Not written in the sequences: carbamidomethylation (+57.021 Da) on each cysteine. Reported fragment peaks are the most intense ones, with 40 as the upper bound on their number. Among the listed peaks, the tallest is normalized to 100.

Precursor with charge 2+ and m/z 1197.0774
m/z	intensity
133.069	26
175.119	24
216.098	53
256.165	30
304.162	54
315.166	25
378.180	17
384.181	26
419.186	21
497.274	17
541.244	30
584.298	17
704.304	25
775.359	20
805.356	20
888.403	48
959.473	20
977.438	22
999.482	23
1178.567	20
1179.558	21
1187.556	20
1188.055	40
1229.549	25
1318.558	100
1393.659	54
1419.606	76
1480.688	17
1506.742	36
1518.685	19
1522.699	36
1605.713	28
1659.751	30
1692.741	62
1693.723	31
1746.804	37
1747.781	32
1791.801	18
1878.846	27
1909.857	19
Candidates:
1. SQVSLSVSSVTPEDTATYYCAK: good
PTMs: only the fixed ones
Elemental formula: C102H161N25O39S
Backbone bonds with an ion: 14 of 21
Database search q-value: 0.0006
Residues the ladder does not order: S1-Q2, S4-L5, P12-D14, T15-A16, C20-K22
Peak labels: 1318.558 y11, 1419.606 y12, 1692.741 y15, 216.098 b2, 1188.055 parent-H2O^2, 541.244 y4, 1605.713 y14, 1878.846 y17, 704.304 y5, 315.166 b3, 977.438 y8, 805.356 y6, 1518.685 y13, 1791.801 y16, 497.274 b5-H2O, 584.298 b6-H2O, 378.180 y3

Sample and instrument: The sample analysed here came from Bos taurus. Conditions of this sample: strain: Holstein; material: rumen epithelium. The peptides come from proteins digested with trypsin. Run on Q Exactive HF, fragmented with HCD.